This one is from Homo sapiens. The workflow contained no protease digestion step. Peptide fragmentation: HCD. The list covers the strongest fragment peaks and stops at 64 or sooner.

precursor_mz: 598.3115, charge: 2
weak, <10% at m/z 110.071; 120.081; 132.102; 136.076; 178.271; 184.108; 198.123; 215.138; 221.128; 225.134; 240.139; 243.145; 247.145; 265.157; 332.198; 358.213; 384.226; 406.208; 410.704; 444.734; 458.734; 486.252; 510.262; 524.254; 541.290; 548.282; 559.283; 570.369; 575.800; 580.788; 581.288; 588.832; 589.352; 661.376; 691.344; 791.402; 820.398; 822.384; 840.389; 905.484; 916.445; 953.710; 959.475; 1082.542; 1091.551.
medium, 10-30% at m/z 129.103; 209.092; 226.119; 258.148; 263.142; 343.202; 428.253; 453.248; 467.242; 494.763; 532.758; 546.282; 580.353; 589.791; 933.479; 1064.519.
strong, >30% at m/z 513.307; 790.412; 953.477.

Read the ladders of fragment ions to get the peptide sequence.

Converting the precursor at m/z 598.3115 (2+) to neutral mass gives 1194.608 Da.

The y-ion series, read from the C-terminus, with a start of 19.018 (water plus a proton):
y1 132.102: +113.084 = L/I
y2 263.142: +131.040 = M
y ion 661.376: +398.234 = an unread stretch
y ion 790.412: +129.036 = E
y ion 953.477: +163.065 = Y
Subtract the last y ion from the whole peptide (MH+): 242.14 = possibly E + L/I, or K + N

b ions, from the N-terminus, starting at a proton (1.007):
b2 243.145: +242.138 = possibly E + L/I, or K + N
b3 406.208: +163.063 = Y
b5 691.344: +285.136 = possibly E + R, or V + W
b6 820.398: +129.054 = E
b7 933.479: +113.081 = L/I
b8 1064.519: +131.040 = M
Between the last b ion and the whole peptide (MH+ - H2O): 113.09 = L/I

Given the precursor mass, the b ion at 691.344 and the y ion at 661.376 break bonds that are 156.10 apart: R

Result: <gap 242.138>YERELML, incomplete where a mass is shown. L stands for leucine or isoleucine, which have the same mass.

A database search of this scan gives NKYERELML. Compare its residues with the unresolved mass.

242.138: NK, 242.138 by calculation
The peptide's calculated mass is 1194.607 Da.

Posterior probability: 0.99
Peak annotations:
- 132.102: y1
- 136.076: imm Y
- 225.134: b2-H2O
- 226.119: b2-NH3
- 243.145: b2
- 263.142: y2
- 406.208: b3
- 410.704: b6²⁺
- 458.734: b7-NH3²⁺
- 467.242: b7²⁺
- 524.254: b8-NH3²⁺
- 532.758: b8²⁺
- 541.290: y8²⁺
- 589.791: precursor-NH3²⁺
- 661.376: y5
- 691.344: b5
- 790.412: y6
- 820.398: b6
- 905.484: a7
- 916.445: b7-NH3
- 933.479: b7
- 953.477: y7
- 1064.519: b8